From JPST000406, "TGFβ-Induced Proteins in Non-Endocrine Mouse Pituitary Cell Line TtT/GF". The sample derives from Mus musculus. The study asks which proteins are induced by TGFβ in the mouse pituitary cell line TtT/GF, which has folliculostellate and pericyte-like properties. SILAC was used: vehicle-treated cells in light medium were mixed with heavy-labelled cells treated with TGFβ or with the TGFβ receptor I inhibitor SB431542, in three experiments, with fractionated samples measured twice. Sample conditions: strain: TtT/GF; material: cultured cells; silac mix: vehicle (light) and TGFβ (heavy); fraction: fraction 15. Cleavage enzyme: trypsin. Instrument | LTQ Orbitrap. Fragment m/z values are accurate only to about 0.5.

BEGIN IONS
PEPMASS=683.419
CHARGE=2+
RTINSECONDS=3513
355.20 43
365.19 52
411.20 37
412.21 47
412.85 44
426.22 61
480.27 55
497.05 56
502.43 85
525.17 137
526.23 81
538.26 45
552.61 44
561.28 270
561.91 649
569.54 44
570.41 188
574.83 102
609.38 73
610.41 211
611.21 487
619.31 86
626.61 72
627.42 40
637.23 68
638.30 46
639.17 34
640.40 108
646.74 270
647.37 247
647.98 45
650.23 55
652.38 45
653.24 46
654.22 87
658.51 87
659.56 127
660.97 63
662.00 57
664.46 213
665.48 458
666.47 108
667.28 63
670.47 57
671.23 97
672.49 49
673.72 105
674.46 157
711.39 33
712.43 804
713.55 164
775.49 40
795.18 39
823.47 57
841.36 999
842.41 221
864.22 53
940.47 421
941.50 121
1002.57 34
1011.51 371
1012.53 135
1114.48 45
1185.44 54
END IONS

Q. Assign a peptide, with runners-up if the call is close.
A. LLQAVEPIHLAR[Label:13C(6)] [very strong]

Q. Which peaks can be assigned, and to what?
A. b3 (355.20), y3 (365.19), b4 (426.22), y4 (502.43), b5 (525.17), y10-H2O^2+ (561.28), y10^2+ (570.41), b6-NH3 (637.23), b6 (654.22), parent-H2O^2+ (674.46), y6 (712.43), y6 13C (713.55), y7-H2O (823.47), y7 (841.36), y7 13C (842.41), y8 (940.47), y8 13C (941.50), y9 (1011.51), y9 13C (1012.53), b10 (1114.48), b11 (1185.44)